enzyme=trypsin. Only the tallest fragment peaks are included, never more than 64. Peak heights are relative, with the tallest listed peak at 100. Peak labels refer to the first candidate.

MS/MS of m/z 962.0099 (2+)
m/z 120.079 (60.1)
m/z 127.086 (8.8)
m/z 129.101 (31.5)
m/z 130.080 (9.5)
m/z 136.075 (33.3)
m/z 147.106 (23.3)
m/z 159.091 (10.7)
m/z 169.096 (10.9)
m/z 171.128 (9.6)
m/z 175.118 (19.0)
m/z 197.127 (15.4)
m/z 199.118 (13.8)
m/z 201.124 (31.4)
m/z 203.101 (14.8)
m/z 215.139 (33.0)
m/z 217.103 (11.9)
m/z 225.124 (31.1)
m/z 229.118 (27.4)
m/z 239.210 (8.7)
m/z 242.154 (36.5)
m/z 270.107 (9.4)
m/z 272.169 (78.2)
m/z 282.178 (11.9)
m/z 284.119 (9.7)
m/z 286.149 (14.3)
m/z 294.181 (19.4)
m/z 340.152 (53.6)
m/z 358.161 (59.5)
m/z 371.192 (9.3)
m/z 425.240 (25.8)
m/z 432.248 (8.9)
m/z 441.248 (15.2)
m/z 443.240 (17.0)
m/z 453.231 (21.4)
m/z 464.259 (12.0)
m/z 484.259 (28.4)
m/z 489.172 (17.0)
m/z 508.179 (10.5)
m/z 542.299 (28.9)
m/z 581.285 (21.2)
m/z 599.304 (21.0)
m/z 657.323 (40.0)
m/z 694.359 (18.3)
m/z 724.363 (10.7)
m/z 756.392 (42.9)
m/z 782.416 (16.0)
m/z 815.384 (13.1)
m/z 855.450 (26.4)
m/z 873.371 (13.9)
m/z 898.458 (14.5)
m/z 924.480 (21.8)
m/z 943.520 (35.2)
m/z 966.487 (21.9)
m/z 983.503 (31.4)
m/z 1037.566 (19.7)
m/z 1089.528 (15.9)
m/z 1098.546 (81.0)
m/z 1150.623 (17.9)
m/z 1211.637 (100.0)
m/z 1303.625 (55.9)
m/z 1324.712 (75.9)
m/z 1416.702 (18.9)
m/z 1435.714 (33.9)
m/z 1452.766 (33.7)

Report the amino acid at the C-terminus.
Lysine [K].

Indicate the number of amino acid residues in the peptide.
Residue count: 16.

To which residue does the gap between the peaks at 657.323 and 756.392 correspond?
gap=99.069; residue=valine (V); residue mass=99.068

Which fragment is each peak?
294.181 y(2) +FK | 441.248 y(3) +F | 542.299 y(4) +T | 657.323 y(5) +D | 756.392 y(6) +V | 855.450 y(7) +V | 1098.546 y(9) +DQ | 1211.637 y(10) +L | 1324.712 y(11) +L | 1452.766 y(12) +Q | 358.161 b(3) +ELD | 599.304 b(5) +IQ | 129.101 y(1)-H2O | 966.487 y(8)-NH3 | 225.124 b(2)-H2O | 340.152 b(3)-H2O | 453.231 b(4)-H2O | 581.285 b(5)-H2O | 215.139 a(2) | 201.124 int LD-CO | 229.118 int LD | 120.079 imm F

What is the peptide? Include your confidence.
ELDIQLLDQVVDTFFK (99%)

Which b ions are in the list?
b3 and b5.

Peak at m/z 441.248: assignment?
The ion observed at m/z 441.248 is y(3). It represents the last 3 residues (FFK), charge 1+.